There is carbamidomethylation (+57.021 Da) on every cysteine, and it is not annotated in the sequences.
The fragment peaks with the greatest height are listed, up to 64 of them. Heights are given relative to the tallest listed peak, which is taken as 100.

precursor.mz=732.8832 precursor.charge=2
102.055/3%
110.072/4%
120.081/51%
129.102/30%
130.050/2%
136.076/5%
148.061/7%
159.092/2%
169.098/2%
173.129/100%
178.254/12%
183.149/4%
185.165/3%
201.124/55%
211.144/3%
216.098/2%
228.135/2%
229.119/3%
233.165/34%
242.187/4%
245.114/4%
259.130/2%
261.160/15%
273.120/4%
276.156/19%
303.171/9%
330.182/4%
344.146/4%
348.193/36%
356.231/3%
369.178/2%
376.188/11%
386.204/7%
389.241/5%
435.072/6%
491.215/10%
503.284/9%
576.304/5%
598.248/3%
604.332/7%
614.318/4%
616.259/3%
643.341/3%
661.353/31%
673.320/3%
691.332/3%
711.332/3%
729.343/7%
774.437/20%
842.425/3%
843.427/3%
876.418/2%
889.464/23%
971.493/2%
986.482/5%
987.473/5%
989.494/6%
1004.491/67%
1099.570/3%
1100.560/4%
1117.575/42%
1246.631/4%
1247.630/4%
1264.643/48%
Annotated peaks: y1 +E 148.061; y2 +K 276.156; y3 +L 389.241; y4 +N 503.284; y5 +T 604.332; y6 +G 661.353; y7 +L 774.437; y8 +D 889.464; y9 +D 1004.491; y10 +L 1117.575; y11 +F 1264.643; b2 +SI 201.124; b3 +F 348.193; b5 +LD 576.304; b6 +D 691.332; y1-18 130.050; y2-17 259.130; y6-18 643.341; y9-18 986.482; y9-17 987.473; y10-18 1099.570; y11-18 1246.631; b3-18 330.182; b6-18 673.320; b8-18 843.427; a2 173.129; int(TN) 216.098; int(NL) 228.135; int(LD) 229.119; int(IF-28) 233.165; int(LK) 242.187; int(IF) 261.160; int(GTN) 273.120; int(LDD) 344.146; int(NLK) 356.231; int(FLD) 376.188; int(LGTN) 386.204; int(FLDD) 491.215; imm(E) 102.055; imm(F) 120.081; y11-18 isotope 1247.630
Possible peptides:
* SIFLDDLGTNLKE, probability 99%
Formula: C65H105N15O23; Calculated mass: 1463.7508 Da; Bond coverage: 11 of 12; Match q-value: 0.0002; Protein's organism: Homo sapiens; Residues whose order the peaks leave open: S1-I2

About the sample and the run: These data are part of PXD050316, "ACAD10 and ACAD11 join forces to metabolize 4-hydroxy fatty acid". Taxonomy: Homo sapiens. Sample details: material: cell lysate affinity pull-down; extract: anti-HA pull-down. Cleaved with Glu-C. Instrument used: Orbitrap Fusion Lumos. Fragmentation used: HCD.